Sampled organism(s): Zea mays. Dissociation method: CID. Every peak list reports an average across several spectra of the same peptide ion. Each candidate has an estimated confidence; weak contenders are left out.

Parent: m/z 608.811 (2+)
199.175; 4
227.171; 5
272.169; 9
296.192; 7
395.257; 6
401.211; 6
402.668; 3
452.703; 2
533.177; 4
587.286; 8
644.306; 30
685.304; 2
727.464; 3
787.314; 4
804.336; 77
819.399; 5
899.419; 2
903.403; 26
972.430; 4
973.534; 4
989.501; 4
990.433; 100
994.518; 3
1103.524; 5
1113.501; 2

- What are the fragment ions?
  272.169 (y(2)+ +PR), 401.211 (y(3)+ +E), 587.286 (y(4)+ +W), 644.306 (y(5)+ +G), 804.336 (y(6)+ +C[Carbamidomethyl]), 402.668 (y(6)++), 903.403 (y(7)+ +V), 990.433 (y(8)+ +S), 1103.524 (y(9)+ +I), 227.171 (b(2)+ +LI), 787.314 (y(6)-NH3+), 972.430 (y(8)-H2O+), 296.192 (b(3)-H2O+), 395.257 (b(4)-H2O+), 199.175 (a(2)+), 533.177 (C[Carbamidomethyl]GWE internal)

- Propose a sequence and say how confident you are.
  LISVC[Carbamidomethyl]GWEPR
Probability: 99%
Also possible: none close

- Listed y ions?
  y2, y3, y4, y5, y6, y7, y8 and y9.

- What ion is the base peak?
  Peak at m/z 990.433, assigned y(8)+: the last 8 residues (SVCGWEPR), charge 1+.

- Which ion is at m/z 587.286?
  m/z 587.286 represents y(4)+, namely the last 4 residues (WEPR), charge 1+.